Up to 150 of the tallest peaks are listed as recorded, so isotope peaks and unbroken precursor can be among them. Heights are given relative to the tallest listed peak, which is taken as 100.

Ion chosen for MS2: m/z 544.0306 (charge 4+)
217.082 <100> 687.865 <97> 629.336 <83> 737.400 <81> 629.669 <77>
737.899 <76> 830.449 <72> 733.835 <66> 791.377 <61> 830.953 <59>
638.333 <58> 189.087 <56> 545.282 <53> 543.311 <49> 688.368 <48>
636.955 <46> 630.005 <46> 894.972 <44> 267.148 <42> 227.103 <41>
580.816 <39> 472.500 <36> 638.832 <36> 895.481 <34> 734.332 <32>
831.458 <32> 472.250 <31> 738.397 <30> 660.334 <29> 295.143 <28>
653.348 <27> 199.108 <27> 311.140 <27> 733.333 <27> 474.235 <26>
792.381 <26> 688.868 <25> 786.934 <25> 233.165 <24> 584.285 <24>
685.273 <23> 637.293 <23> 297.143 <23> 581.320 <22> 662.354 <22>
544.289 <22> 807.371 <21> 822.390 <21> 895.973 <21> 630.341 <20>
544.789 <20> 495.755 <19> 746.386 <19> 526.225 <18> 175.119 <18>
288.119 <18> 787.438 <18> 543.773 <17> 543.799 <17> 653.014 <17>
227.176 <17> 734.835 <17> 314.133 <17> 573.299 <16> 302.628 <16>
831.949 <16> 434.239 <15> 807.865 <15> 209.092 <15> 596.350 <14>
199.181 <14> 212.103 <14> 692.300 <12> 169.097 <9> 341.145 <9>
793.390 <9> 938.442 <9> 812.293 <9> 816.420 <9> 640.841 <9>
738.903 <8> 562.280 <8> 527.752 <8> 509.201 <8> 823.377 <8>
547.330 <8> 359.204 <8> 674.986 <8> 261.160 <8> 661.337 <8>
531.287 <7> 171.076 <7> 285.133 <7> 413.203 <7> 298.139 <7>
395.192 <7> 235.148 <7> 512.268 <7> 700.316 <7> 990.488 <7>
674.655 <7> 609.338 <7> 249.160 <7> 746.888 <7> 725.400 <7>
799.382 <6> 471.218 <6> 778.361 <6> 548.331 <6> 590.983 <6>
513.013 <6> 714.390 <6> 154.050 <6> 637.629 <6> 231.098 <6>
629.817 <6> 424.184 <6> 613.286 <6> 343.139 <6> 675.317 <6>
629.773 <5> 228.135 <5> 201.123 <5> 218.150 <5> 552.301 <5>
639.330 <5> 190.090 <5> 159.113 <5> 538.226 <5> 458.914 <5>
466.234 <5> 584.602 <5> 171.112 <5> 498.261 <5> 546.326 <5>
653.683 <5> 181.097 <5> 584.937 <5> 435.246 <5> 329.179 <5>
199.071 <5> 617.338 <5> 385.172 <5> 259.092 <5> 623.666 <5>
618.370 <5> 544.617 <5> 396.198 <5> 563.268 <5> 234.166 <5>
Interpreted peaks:
mz,ion
175.119,y1
580.816,y9++
638.333,y10++
687.865,y11++
458.914,y11+++
737.400,y12++
786.934,y13++
830.449,y14++
894.972,y15++
629.336,y16+++
472.250,y16++++
653.014,y17+++
217.082,b2
288.119,b3
385.172,b4
700.316,b7
799.382,b8
596.350,y5-NH3
629.817,y10-NH3++
199.071,b2-H2O
189.087,a2
298.139,EAP internal
314.133,PES internal
413.203,PESV internal
512.268,PESVV internal
190.090,a2 M+1
472.500,y16++++ M+1
581.320,y9++ M+1
629.669,y16+++ M+1
630.005,y16+++ M+2
630.341,y16+++ M+3
638.832,y10++ M+1
639.330,y10++ M+2
653.348,y17+++ M+1
653.683,y17+++ M+2
688.368,y11++ M+1
688.868,y11++ M+2
737.899,y12++ M+1
738.397,y12++ M+2
738.903,y12++ M+3
787.438,y13++ M+1
830.953,y14++ M+1
831.458,y14++ M+2
895.481,y15++ M+1
Assignment: SEAPESVVVDYNNRKPVNR
Est. probability: 99%
Could also be: none
Precursor mass error: +0.4 ppm
Intensity explained: 49%

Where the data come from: The sample is from Homo sapiens. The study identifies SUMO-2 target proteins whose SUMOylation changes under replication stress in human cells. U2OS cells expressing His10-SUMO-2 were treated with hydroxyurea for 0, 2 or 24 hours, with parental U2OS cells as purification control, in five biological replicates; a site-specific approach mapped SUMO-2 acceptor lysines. Experimental condition: strain: U2OS; treatment: hydroxyurea; time: 2 h; extract: His10-SUMO-2 conjugate purification (denaturing). Digestion enzyme: trypsin. The peptide ions were fragmented by HCD.